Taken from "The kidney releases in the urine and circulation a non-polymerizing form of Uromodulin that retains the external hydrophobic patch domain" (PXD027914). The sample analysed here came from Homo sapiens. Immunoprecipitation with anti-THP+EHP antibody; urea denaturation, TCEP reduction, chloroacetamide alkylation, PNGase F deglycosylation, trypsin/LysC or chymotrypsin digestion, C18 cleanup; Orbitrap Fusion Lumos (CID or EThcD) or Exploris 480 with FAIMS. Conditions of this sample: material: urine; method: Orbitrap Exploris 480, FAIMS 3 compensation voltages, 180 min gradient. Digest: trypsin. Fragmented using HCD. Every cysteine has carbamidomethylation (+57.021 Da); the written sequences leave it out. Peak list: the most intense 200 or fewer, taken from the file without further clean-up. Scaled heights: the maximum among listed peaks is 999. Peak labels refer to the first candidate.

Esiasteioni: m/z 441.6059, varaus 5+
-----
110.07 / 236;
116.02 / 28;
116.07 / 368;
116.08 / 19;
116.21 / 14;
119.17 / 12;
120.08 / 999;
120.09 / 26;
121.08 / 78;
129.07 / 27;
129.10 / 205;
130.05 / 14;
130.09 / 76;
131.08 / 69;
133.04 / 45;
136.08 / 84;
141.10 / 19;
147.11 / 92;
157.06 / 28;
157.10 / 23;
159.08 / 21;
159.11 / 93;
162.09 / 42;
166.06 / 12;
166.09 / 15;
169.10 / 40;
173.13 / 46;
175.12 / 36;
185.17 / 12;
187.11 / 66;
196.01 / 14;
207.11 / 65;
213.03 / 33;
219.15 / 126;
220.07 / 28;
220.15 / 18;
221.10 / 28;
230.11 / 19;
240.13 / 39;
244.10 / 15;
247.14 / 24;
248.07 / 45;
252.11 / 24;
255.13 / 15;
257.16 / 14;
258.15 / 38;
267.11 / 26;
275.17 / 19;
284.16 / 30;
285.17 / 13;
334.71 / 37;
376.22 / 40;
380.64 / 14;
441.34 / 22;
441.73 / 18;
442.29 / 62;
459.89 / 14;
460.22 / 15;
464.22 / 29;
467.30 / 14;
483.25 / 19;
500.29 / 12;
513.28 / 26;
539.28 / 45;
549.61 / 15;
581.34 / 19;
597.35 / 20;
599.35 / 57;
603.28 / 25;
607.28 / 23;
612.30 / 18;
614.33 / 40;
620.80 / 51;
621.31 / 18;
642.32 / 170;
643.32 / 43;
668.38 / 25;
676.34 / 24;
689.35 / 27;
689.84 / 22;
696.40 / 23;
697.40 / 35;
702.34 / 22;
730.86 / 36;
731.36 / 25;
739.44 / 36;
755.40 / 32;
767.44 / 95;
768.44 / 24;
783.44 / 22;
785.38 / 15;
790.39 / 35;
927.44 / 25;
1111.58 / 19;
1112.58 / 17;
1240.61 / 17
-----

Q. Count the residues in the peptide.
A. Residues: 18.

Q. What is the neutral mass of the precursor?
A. Applying (m/z − 1.00728) × 5 yields 2202.993 Da.

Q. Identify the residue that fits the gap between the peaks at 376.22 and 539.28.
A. The residue matching the gap of 163.06 is tyrosine (Y), residue mass 163.06.

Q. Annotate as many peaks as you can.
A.
147.11 y1 +K
275.17 y2 +Q
376.22 y3 +T
539.28 y4 +Y
676.34 y5 +H
790.39 y6 +N
927.44 y7 +H
464.22 y7^2+
1111.58 y9 +AL
1240.61 y10 +E
620.80 y10^2+
689.35 y11^2+ +H
459.89 y11^3+
247.14 b2 +VF
129.10 y1-H2O
130.09 y1-NH3
257.16 y2-H2O
258.15 y2-NH3
612.30 y10-NH3^2+
219.15 a2
159.11 int(SV-CO)
169.10 int(SV-H2O)
187.11 int(SV)
220.07 int(SC-CO)
230.11 int(TQ)
248.07 int(SC)
252.11 int(HN)
267.11 int(HE)
110.07 imm H
120.08 imm F
133.04 imm C(cam)
136.08 imm Y
121.08 imm F 13C
220.15 a2 13C
460.22 y11^3+ 13C
621.31 y10^2+ 13C
689.84 y11^2+ 13C
1112.58 y9 13C

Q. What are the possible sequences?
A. VFSCSVM(ox)HEALHNHYTQK
Reliability: 0.99

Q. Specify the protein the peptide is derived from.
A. Immunoglobulin gamma-1 heavy chain (P0DOX5), residues 424 to 441; the same sequence is also encoded elsewhere (other genes: 3).

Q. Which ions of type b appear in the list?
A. b2.